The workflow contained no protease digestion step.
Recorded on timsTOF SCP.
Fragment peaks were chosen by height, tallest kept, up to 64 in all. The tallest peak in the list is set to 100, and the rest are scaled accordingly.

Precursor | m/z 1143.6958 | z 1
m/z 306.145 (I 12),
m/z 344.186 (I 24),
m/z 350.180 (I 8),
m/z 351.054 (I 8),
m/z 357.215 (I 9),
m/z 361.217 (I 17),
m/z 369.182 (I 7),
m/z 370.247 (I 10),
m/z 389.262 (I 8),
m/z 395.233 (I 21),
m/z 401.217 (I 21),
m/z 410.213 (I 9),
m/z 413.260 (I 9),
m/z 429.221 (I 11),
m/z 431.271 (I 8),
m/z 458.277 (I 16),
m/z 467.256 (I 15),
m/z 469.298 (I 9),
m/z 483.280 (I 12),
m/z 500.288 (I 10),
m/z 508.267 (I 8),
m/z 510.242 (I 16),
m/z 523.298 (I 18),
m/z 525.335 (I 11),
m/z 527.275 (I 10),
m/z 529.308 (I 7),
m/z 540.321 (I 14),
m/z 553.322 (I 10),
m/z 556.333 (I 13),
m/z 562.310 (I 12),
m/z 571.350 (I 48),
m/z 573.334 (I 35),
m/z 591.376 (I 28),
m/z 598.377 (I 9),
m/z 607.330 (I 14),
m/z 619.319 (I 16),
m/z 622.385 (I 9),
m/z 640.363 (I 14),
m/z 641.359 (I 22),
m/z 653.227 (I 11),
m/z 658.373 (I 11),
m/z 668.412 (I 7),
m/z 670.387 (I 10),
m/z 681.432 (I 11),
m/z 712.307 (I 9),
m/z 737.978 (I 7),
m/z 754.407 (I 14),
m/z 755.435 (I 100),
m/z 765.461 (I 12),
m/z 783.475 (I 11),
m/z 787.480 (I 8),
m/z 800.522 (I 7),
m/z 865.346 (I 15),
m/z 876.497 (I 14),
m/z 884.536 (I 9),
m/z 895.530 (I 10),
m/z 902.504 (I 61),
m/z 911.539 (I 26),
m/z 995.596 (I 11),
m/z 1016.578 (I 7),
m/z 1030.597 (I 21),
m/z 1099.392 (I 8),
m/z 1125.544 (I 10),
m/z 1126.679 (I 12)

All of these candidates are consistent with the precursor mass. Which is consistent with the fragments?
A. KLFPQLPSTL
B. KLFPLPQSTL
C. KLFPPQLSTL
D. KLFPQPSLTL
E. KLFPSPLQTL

(E)
Matched ions (b and y): 5 for A, 5 for B, 5 for C, 5 for D and 10 for E.

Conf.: firm
Ions assigned:
y7 755.435
y8 902.504
y5 571.350
b5 573.334
b8 911.539
y6-NH3 641.359
internal PSPL 395.233
internal PSPLQ 523.298
y3 361.217
y6-H2O 640.363
b5-NH3 556.333
b7-H2O 765.461
parent-NH3 1126.679
b7 783.475
b9-NH3 995.596
y6 658.373
internal FPSP 429.221
b6 670.387
y5-H2O 553.322
b3 389.262